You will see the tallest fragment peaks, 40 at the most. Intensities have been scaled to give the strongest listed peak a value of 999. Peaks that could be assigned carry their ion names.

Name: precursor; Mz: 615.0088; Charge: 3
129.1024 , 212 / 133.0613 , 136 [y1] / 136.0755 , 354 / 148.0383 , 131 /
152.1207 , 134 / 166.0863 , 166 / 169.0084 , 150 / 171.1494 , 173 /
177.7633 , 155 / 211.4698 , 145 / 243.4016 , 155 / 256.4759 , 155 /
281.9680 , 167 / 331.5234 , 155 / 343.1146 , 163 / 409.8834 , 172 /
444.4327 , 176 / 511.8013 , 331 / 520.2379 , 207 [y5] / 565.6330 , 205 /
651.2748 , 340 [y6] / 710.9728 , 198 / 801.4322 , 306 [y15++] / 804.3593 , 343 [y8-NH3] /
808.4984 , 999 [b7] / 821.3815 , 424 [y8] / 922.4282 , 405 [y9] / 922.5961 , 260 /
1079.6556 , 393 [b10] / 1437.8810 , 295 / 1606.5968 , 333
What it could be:
- LQLRPSLITGIMKDSGN: confident
Modified residues: none
Elemental formula: C79H139N23O25S
Calculated mass: 1842.0033 Da
Share of listed intensity explained: 45%
Cleavages seen: 8 of 16
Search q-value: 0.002
Measured neutral mass: 1842.005 Da

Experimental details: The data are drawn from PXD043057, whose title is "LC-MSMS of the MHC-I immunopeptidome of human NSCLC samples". In terms of species, the sample is from Homo sapiens. Sample conditions: material: lung tumor tissue; clinical group: non-small cell lung carcinoma; extract: MHC class I immunoprecipitation (W6/32), eluted peptides. No protease was used to prepare these peptides. Recorded on orbitrap.